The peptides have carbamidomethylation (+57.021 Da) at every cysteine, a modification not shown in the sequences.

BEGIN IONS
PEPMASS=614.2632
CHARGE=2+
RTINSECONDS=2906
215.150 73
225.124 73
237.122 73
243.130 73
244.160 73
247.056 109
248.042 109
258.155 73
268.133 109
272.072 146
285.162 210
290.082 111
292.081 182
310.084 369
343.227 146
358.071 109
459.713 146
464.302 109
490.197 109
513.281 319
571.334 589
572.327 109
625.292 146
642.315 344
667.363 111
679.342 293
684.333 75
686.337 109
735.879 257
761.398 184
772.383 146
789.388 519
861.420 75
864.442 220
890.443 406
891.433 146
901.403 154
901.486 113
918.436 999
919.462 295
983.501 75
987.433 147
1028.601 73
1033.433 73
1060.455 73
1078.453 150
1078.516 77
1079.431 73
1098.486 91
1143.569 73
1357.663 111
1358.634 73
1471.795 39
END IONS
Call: QRIDEFECM (confidence 99%)
Mods: only the fixed ones; Elemental formula: C50H78N14O18S2; Calculated mass: 1226.5060 Da; Intensity explained: 39%; Order taken from the database: Q1-R2, I3-D4
Labelled peaks: 918.436: b(7), 789.388: b(6), 310.084: y(2), 642.315: b(5), 513.281: b(4), 285.162: b(2), 901.403: b(7)-NH3, 1078.453: b(8), 459.713: b(7)^2, 625.292: b(5)-NH3, 268.133: b(2)-NH3, 1060.455: b(8)-H2O

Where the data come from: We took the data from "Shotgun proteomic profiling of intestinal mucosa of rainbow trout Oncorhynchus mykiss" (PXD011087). Sample species: Oncorhynchus mykiss. Experimental condition: material: posterior intestinal mucosa; treatment: mock exposure (sterile tryptic soya broth); time: 3 days post exposure; extract: FASP tryptic digest. Peptides were produced with trypsin as the protease. Acquisition instrument: TripleTOF 5600.